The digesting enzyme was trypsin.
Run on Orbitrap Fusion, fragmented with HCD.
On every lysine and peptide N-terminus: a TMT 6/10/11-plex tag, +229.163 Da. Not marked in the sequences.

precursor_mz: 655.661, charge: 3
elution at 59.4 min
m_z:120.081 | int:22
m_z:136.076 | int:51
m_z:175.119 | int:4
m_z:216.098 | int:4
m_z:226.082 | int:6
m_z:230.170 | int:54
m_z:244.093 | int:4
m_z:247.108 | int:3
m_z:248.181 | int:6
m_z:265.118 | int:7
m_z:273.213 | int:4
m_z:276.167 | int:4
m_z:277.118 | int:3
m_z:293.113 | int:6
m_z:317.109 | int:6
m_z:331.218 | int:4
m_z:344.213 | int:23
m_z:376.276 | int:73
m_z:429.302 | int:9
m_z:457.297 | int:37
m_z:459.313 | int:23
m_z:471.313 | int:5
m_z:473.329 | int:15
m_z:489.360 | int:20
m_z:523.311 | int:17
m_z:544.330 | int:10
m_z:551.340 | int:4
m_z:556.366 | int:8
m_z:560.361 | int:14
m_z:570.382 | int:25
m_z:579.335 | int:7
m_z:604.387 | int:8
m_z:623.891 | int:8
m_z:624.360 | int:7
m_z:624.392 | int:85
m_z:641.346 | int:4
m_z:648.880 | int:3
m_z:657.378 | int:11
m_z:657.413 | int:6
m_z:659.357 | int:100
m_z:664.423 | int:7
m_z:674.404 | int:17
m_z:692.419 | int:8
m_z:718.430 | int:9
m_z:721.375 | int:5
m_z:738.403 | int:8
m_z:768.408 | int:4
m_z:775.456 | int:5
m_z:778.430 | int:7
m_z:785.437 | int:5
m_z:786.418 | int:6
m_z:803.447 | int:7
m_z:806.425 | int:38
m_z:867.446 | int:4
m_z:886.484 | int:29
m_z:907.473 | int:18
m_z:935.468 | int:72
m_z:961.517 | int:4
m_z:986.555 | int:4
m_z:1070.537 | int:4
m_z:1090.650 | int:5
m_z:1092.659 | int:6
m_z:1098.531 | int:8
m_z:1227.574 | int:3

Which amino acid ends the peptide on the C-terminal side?
K (lysine).

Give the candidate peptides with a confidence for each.
#1 NLSDFEYENTM[Oxidation]K (99%)

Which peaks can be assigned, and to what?
* 376.276 = y1
* 523.311 = y2
* 624.360 = y3
* 738.403 = y4
* 867.446 = y5
* 344.213 = b1
* 457.297 = b2
* 544.330 = b3
* 659.357 = b4
* 806.425 = b5
* 935.468 = b6
* 1098.531 = b7
* 1227.574 = b8
* 459.313 = y2-CH4SO
* 560.361 = y3-CH4SO
* 674.404 = y4-CH4SO
* 721.375 = y4-NH3
* 803.447 = y5-CH4SO
* 641.346 = b4-H2O
* 429.302 = a2
* 778.430 = a5
* 907.473 = a6
* 1070.537 = a7
* 216.098 = int NT
* 226.082 = int EN-H2O
* 244.093 = int EN
* 265.118 = int EY-CO
* 277.118 = int FE
* 293.113 = int EY
* 120.081 = immonium F
* 136.076 = immonium Y
* 230.170 = cleaved tag

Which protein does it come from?
RE14391p (Sec63, Q9VS57), residues 425 to 436.

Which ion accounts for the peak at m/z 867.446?
The signal at m/z 867.446 is annotated y5: the last 5 residues (ENTMK), charge 1+.

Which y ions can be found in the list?
y1, y2, y3, y4 and y5.

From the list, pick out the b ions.
b1, b2, b3, b4, b5, b6, b7 and b8.